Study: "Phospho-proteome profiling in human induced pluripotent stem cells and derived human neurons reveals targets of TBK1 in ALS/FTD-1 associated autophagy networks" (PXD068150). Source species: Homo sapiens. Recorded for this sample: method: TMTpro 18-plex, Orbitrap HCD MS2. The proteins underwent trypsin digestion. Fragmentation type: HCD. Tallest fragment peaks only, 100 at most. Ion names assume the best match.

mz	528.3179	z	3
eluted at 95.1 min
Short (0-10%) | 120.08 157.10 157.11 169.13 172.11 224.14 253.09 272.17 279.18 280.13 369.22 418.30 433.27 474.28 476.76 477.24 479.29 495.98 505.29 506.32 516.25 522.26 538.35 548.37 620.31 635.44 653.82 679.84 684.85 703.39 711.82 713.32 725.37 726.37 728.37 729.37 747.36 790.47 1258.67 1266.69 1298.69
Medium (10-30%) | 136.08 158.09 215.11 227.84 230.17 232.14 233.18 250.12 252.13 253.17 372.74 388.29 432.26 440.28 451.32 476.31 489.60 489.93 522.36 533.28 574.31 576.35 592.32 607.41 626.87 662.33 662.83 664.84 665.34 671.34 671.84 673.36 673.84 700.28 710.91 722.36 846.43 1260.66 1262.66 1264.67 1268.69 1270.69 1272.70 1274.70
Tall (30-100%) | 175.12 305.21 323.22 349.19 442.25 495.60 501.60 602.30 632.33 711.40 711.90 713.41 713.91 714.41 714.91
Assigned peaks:
mz,ion
157.11,y1-H2O
158.09,y1-NH3
175.12,y1
215.11,y2-NH3
232.14,y2
305.21,tag ion
432.26,y4
476.31,b3^2
576.35,b5^2
626.87,b6^2
632.33,y6
747.36,y7
846.43,y8
Suggested sequence: [TMTpro]-K[TMTpro]VDAETVGR - 90%
Chemical formula: C56[13C]14H121N15[15N]4O21 | Error: -1.1 ppm | Protein: Uridine 5'-monophosphate synthase (UMPS, P11172) | Position in protein: 188-196 | Species: Homo sapiens | Observed mass: 1581.932 Da